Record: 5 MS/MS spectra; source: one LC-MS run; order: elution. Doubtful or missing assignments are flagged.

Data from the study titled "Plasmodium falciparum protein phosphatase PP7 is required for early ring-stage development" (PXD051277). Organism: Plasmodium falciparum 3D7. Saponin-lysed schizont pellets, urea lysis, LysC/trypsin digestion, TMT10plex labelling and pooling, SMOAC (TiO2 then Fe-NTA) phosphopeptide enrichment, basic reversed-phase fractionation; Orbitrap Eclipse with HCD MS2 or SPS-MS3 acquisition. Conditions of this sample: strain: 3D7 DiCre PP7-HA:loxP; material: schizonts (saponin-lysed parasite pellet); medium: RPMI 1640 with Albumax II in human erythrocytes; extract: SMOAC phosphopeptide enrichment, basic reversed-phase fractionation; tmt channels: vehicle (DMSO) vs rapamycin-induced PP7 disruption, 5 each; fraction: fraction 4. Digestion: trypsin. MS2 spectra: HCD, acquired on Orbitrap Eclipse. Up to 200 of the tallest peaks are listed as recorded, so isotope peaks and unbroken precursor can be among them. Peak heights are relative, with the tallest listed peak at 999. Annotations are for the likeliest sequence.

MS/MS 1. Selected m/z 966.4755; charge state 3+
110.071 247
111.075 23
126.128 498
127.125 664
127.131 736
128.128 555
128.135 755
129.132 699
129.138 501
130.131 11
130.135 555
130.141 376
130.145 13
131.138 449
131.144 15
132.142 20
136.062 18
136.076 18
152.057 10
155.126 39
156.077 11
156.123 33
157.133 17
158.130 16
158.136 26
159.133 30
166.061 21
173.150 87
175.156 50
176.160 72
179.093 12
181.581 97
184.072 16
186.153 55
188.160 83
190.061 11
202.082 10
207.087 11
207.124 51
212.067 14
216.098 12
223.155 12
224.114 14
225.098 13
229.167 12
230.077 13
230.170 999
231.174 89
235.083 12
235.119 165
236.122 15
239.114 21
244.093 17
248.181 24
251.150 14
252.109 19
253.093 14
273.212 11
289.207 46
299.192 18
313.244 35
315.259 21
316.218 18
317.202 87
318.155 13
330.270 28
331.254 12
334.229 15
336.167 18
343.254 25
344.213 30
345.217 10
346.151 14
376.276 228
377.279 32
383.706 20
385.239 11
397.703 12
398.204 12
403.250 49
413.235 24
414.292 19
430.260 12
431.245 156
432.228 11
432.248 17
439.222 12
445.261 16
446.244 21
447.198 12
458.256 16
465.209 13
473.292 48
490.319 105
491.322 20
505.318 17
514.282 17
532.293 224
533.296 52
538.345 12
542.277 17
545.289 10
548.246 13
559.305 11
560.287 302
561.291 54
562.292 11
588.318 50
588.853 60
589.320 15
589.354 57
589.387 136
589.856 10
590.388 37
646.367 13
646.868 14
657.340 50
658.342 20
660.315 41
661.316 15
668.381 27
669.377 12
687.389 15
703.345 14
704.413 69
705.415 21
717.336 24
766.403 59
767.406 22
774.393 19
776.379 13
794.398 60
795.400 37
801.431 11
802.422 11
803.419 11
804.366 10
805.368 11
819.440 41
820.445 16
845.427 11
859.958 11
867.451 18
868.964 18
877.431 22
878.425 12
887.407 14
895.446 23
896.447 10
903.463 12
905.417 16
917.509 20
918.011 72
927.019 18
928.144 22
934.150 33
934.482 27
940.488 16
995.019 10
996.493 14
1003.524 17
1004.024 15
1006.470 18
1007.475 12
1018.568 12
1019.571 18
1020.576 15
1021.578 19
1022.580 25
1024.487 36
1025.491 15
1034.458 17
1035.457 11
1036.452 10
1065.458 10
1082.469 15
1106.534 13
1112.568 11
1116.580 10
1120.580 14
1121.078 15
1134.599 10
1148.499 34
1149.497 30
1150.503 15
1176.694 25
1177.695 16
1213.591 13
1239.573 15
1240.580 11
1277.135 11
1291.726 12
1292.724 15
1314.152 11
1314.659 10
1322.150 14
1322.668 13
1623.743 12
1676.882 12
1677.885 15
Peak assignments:
376.276,y1
490.319,y2
589.387,y3
704.413,y4
819.440,y5
1176.694,y6
588.853,y6++
1291.726,y7
646.367,y7++
317.202,b1
431.245,b2
560.287,b3
657.340,b4
794.398,b5
397.703,b5++
895.446,b6
1024.487,b7
1239.573,b9
473.292,y2-NH3
687.389,y4-NH3
801.431,y5-H2O
1003.524,y14-H3PO4++
1120.580,y16-H3PO4++
413.235,b2-H2O
542.277,b3-H2O
877.431,b6-H2O
439.222,b6-H2O++
1006.470,b7-H2O
1623.743,b13-H3PO4
289.207,a1
403.250,a2
532.293,a3
766.403,a5
867.451,a6
996.493,a7
184.072,int NS-H2O
202.082,int NS
207.124,int PH-CO
216.098,int TN
235.119,int PH
239.114,int HT
244.093,int NE
318.155,int PHT-H2O
336.167,int PHT
465.209,int EPHT
588.318,int DK(tmt)D
703.345,int DK(tmt)DD
110.071,imm H
230.170,whole tag
126.128,tag reporter
127.125,tag reporter
127.131,tag reporter
128.128,tag reporter
128.135,tag reporter
129.132,tag reporter
129.138,tag reporter
130.131,tag reporter
130.135,tag reporter
130.141,tag reporter
130.145,tag reporter
131.138,tag reporter
131.144,tag reporter
111.075,imm H M+1
132.142,tag reporter M+1
231.174,whole tag M+1
236.122,int PH M+1
377.279,y1 M+1
398.204,b5++ M+1
432.248,b2 M+1
491.322,y2 M+1
533.296,a3 M+1
561.291,b3 M+1
562.292,b3 M+2
589.320,int DK(tmt)D M+1
589.354,y6++ M+1
589.856,y6++ M+2
590.388,y3 M+1
646.868,y7++ M+1
658.342,b4 M+1
705.415,y4 M+1
767.406,a5 M+1
795.400,b5 M+1
820.445,y5 M+1
896.447,b6 M+1
1004.024,y14-H3PO4++ M+1
1007.475,b7-H2O M+1
1025.491,b7 M+1
1121.078,y16-H3PO4++ M+1
1177.695,y6 M+1
1240.580,b9 M+1
1292.724,y7 M+1
Call: (tmt)-SNEPHTETNSS(ph)IDK(tmt)DDVNK(tmt) (confidence 45%) / (tmt)-SNEPHTETNS(ph)SIDK(tmt)DDVNK(tmt) (confidence 45%) / (tmt)-SNEPHTET(ph)NSSIDK(tmt)DDVNK(tmt) (confidence 10%)
Same sequence; the site is what is uncertain.

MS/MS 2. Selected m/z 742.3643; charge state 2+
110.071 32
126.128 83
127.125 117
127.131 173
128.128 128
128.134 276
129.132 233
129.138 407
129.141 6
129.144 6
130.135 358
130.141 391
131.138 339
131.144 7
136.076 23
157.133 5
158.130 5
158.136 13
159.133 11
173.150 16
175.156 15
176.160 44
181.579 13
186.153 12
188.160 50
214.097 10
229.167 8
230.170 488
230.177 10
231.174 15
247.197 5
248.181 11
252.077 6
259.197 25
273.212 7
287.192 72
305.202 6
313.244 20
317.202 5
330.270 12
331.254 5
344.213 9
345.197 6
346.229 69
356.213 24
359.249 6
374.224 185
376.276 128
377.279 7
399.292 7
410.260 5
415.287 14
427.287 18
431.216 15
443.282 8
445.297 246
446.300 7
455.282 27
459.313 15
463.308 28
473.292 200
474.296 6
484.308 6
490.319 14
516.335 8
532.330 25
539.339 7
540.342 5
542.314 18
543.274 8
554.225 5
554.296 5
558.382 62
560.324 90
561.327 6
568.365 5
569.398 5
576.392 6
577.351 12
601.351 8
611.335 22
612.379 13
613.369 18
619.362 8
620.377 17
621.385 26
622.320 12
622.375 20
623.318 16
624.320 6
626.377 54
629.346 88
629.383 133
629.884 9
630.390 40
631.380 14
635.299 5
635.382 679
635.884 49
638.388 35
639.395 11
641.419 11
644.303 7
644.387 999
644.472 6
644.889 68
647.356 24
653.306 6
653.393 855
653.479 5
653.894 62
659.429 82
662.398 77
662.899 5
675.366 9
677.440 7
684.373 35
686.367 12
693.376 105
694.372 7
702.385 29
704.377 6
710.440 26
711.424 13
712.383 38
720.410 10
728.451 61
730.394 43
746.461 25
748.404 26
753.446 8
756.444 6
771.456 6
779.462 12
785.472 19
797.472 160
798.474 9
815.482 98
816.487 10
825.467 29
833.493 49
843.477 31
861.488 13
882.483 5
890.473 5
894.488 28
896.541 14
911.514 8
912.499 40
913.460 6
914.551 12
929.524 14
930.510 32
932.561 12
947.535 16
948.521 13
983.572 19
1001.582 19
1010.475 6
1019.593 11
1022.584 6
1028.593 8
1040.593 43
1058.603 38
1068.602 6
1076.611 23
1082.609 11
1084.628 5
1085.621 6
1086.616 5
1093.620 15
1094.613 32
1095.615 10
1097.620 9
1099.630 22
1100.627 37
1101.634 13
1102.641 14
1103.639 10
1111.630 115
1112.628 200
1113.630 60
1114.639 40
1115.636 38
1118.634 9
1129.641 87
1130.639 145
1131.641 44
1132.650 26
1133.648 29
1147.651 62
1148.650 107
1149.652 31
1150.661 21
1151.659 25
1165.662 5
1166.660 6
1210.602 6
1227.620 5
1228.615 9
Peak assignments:
376.276,y1
543.274,y2
287.192,b1
374.224,b2
473.292,b3
560.324,b4
359.249,y1-NH3
558.382,y3-H3PO4
659.429,y4-H3PO4
913.460,y6-H3PO4
356.213,b2-H2O
455.282,b3-H2O
542.314,b4-H2O
629.346,b5-H3PO4
730.394,b6-H3PO4
843.477,b7-H3PO4
1010.475,b8-H3PO4
259.197,a1
346.229,a2
445.297,a3
532.330,a4
693.376,precursor-H3PO4++
230.170,whole tag
126.128,tag reporter
127.125,tag reporter
127.131,tag reporter
128.128,tag reporter
128.134,tag reporter
129.132,tag reporter
129.138,tag reporter
129.141,tag reporter
129.144,tag reporter
130.135,tag reporter
130.141,tag reporter
131.138,tag reporter
131.144,tag reporter
231.174,whole tag M+1
377.279,y1 M+1
446.300,a3 M+1
474.296,b3 M+1
561.327,b4 M+1
Call: (tmt)-GSVSS(ph)TIS(ph)K(tmt) (confidence 60%) / (tmt)-GSVS(ph)STIS(ph)K(tmt) (confidence 25%) / (tmt)-GSVSST(ph)IS(ph)K(tmt) (confidence 10%)
Same sequence; the site is what is uncertain.

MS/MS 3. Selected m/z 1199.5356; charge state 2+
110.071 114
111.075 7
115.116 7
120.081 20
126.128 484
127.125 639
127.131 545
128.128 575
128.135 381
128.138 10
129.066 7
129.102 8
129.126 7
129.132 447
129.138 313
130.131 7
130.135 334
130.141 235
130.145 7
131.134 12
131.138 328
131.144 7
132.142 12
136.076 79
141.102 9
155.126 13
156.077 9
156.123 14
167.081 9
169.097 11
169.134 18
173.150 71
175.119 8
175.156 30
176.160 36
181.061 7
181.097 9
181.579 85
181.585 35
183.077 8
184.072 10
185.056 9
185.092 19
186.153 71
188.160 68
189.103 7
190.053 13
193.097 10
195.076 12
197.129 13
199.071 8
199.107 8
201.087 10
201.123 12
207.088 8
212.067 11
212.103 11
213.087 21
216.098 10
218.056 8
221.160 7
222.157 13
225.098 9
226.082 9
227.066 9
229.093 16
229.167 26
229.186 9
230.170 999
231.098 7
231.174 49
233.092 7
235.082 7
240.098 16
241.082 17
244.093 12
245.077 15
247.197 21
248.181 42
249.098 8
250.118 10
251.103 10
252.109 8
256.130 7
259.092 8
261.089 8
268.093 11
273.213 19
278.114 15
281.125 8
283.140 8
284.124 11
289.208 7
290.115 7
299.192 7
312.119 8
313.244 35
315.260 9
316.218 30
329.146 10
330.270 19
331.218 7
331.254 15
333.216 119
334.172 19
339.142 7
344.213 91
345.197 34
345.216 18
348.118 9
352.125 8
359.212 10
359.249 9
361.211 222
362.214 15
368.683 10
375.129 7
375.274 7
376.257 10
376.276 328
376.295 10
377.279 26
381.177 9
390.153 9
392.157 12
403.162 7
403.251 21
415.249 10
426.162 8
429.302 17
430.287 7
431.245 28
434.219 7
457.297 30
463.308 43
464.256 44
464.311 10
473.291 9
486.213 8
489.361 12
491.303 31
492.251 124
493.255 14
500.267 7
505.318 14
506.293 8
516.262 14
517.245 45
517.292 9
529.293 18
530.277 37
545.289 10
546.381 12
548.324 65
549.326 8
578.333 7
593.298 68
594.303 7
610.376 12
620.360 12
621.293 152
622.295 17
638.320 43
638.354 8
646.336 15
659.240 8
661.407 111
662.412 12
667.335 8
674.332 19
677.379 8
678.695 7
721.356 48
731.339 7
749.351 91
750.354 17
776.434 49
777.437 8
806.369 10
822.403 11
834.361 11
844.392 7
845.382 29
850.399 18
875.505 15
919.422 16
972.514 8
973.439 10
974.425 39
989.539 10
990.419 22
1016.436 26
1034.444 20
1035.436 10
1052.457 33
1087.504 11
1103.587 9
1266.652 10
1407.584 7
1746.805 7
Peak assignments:
376.276,y1
491.303,y2
548.324,y3
661.407,y4
776.434,y5
875.505,y6
989.539,y7
1103.587,y8
1266.652,y9
361.211,b1
492.251,b2
621.293,b3
749.351,b4
850.399,b5
359.249,y1-NH3
473.291,y2-H2O
972.514,y7-NH3
731.339,b4-H2O
919.422,b6-H3PO4
1034.444,b7-H3PO4
333.216,a1
464.256,a2
593.298,a3
721.356,a4
822.403,a5
329.146,int NVD
392.157,int YNN
136.076,imm Y
230.170,whole tag
126.128,tag reporter
127.125,tag reporter
127.131,tag reporter
128.128,tag reporter
128.135,tag reporter
128.138,tag reporter
129.126,tag reporter
129.132,tag reporter
129.138,tag reporter
130.131,tag reporter
130.135,tag reporter
130.141,tag reporter
130.145,tag reporter
131.134,tag reporter
131.138,tag reporter
131.144,tag reporter
132.142,tag reporter M+1
231.174,whole tag M+1
362.214,b1 M+1
377.279,y1 M+1
493.255,b2 M+1
549.326,y3 M+1
594.303,a3 M+1
622.295,b3 M+1
662.412,y4 M+1
750.354,b4 M+1
777.437,y5 M+1
Call: (tmt)-MMEQTS(ph)DYNNVDLGDK(tmt) (confidence 65%) / (tmt)-MMEQTSDY(ph)NNVDLGDK(tmt) (confidence 30%)
Same sequence; the site is what is uncertain.

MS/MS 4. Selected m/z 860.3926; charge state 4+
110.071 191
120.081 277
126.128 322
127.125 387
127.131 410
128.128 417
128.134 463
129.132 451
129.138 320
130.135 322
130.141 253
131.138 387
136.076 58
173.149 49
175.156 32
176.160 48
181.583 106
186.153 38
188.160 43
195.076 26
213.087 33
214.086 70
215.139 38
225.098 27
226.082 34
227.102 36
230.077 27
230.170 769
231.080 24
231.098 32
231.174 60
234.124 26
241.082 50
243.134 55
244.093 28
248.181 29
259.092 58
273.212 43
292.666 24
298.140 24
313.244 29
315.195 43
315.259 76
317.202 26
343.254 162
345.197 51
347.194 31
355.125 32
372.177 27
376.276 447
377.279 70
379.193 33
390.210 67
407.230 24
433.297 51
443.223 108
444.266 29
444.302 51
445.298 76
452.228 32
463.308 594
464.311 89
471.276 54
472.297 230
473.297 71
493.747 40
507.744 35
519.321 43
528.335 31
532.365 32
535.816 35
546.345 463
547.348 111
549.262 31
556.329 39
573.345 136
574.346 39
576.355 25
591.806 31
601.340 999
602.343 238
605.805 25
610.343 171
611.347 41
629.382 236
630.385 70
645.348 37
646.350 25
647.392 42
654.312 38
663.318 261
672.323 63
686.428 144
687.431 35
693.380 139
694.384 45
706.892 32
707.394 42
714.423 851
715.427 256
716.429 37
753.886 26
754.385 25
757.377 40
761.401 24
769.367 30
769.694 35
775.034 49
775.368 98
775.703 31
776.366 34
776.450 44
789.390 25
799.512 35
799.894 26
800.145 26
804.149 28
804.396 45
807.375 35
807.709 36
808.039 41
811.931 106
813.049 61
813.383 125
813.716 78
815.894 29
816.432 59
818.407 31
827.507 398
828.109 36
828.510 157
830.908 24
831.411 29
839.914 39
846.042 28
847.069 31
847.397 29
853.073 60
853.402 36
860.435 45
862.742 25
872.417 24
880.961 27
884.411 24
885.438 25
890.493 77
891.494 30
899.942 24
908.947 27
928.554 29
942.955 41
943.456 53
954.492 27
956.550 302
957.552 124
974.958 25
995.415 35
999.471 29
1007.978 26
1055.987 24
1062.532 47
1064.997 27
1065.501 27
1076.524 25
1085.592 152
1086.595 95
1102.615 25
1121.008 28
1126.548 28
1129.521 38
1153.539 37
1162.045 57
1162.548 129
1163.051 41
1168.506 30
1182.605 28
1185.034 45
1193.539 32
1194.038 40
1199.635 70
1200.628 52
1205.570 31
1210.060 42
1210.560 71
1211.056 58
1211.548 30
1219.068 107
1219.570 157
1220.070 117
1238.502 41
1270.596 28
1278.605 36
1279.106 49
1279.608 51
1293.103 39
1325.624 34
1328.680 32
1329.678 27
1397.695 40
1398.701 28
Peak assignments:
376.276,y1
463.308,y2
610.343,y3
757.377,y4
379.193,y4++
343.254,b1
472.297,b2
601.340,b3
714.423,b4
827.507,b5
956.550,b6
1085.592,b7
1199.635,b8
1328.680,b9
445.298,y2-H2O
546.345,y3-CH4SO
693.380,y4-CH4SO
347.194,y4-CH4SO++
954.492,y6-CH4SO
1182.605,b8-NH3
1397.695,b10-H3PO4
818.407,b12-H3PO4++
1162.045,b18-H3PO4++
1219.068,b19-H3PO4++
315.259,a1
444.302,a2
573.345,a3
686.428,a4
799.512,a5
928.554,a6
213.087,int TE-H2O
215.139,int EI-CO
226.082,int EN-H2O
230.077,int DN
231.098,int TE
241.082,int EE-H2O
243.134,int EI
244.093,int EN
259.092,int EE
372.177,int EEI
110.071,imm H
120.081,imm F
230.170,whole tag
126.128,tag reporter
127.125,tag reporter
127.131,tag reporter
128.128,tag reporter
128.134,tag reporter
129.132,tag reporter
129.138,tag reporter
130.135,tag reporter
130.141,tag reporter
131.138,tag reporter
231.174,whole tag M+1
377.279,y1 M+1
464.311,y2 M+1
473.297,b2 M+1
547.348,y3-CH4SO M+1
574.346,a3 M+1
602.343,b3 M+1
611.347,y3 M+1
687.431,a4 M+1
694.384,y4-CH4SO M+1
715.427,b4 M+1
716.429,b4 M+2
828.510,b5 M+1
957.552,b6 M+1
1086.595,b7 M+1
1162.548,b18-H3PO4++ M+1
1163.051,b18-H3PO4++ M+2
1219.570,b19-H3PO4++ M+1
1220.070,b19-H3PO4++ M+2
1329.678,b9 M+1
1398.701,b10-H3PO4 M+1
Call: (tmt)-LEEIIEENES(ph)HTERTEGDNFM(ox)M(ox)SK(tmt) (confidence 70%) / (tmt)-LEEIIEENESHT(ph)ERTEGDNFM(ox)M(ox)SK(tmt) (confidence 25%)
Same sequence; the site is what is uncertain.

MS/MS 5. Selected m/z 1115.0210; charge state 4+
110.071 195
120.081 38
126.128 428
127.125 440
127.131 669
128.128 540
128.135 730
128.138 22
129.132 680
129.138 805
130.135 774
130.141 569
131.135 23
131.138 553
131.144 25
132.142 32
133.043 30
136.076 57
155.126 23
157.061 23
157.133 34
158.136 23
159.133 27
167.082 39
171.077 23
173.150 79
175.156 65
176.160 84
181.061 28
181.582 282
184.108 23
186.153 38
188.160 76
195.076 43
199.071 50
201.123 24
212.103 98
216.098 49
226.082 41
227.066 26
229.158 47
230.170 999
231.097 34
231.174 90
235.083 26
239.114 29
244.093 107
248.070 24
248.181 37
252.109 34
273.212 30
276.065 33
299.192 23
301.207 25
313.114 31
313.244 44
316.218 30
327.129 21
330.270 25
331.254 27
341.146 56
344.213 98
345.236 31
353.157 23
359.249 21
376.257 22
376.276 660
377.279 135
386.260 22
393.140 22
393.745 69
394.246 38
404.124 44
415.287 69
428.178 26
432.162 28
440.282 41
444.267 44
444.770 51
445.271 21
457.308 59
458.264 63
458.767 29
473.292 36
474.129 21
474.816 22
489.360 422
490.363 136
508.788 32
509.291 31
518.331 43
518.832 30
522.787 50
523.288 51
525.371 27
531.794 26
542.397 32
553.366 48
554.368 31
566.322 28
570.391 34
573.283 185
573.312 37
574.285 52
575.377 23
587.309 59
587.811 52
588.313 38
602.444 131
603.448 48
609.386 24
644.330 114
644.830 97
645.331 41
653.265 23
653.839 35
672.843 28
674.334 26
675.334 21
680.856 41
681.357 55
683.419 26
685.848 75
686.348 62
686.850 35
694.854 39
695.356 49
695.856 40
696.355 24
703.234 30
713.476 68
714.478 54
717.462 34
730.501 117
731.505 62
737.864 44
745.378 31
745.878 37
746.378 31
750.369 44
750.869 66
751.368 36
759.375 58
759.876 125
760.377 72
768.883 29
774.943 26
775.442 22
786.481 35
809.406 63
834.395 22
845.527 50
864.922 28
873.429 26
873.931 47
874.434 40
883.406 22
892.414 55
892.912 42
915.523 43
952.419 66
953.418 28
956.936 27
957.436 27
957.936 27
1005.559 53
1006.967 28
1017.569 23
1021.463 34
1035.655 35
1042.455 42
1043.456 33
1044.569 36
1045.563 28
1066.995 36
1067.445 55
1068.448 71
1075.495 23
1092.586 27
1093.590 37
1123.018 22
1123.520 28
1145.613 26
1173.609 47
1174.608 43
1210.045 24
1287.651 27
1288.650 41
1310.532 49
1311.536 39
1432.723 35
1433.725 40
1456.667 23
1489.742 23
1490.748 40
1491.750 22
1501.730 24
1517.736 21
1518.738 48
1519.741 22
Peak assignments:
376.276,y1
489.360,y2
602.444,y3
730.501,y4
845.527,y5
1005.559,y6
1092.586,y7
1432.723,y10
301.207,b1
457.308,b2
229.158,b2++
570.391,b3
717.462,b4
359.249,y1-NH3
713.476,y4-NH3
440.282,b2-NH3
553.366,b3-NH3
786.481,b5-H3PO4
393.745,b5-H3PO4++
915.523,b6-H3PO4
458.264,b6-H3PO4++
1044.569,b7-H3PO4
522.787,b7-H3PO4++
1173.609,b8-H3PO4
587.309,b8-H3PO4++
1287.651,b9-H3PO4
644.330,b9-H3PO4++
694.854,b10-H3PO4++
1517.736,b11-H3PO4
759.375,b11-H3PO4++
873.429,b13-H3PO4++
956.936,b14-H2O++
273.212,a1
542.397,a3
341.146,int PNE
353.157,int NHT
404.124,int C(cam)DQ
428.178,int PNES
703.234,int PNESC(cam)D
110.071,imm H
120.081,imm F
133.043,imm C(cam)
230.170,whole tag
126.128,tag reporter
127.125,tag reporter
127.131,tag reporter
128.128,tag reporter
128.135,tag reporter
128.138,tag reporter
129.132,tag reporter
129.138,tag reporter
130.135,tag reporter
130.141,tag reporter
131.135,tag reporter
131.138,tag reporter
131.144,tag reporter
132.142,tag reporter M+1
231.174,whole tag M+1
377.279,y1 M+1
394.246,b5-H3PO4++ M+1
458.767,b6-H3PO4++ M+1
490.363,y2 M+1
523.288,b7-H3PO4++ M+1
554.368,b3-NH3 M+1
587.811,b8-H3PO4++ M+1
588.313,b8-H3PO4++ M+2
603.448,y3 M+1
644.830,b9-H3PO4++ M+1
645.331,b9-H3PO4++ M+2
695.356,b10-H3PO4++ M+1
695.856,b10-H3PO4++ M+2
696.355,b10-H3PO4++ M+3
714.478,y4-NH3 M+1
731.505,y4 M+1
873.931,b13-H3PO4++ M+1
874.434,b13-H3PO4++ M+2
957.436,b14-H2O++ M+1
957.936,b14-H2O++ M+2
1045.563,b7-H3PO4 M+1
1174.608,b8-H3PO4 M+1
1288.650,b9-H3PO4 M+1
1433.725,y10 M+1
Call: (tmt)-ARIFS(ph)EEENTEVESAENNHTNSLNPNESC(cam)DQIIK(tmt) (confidence 99%)
PTMs: a TMT 6/10/11-plex tag on the N-terminus, phosphorylation on S5, carbamidomethylation on C29 and a TMT 6/10/11-plex tag on K34
Calculated mass: 4456.0532 Da
Precursor error: +0.4 ppm
Share of listed intensity explained: 70%
Order taken from the database: S5-N24, P25-E27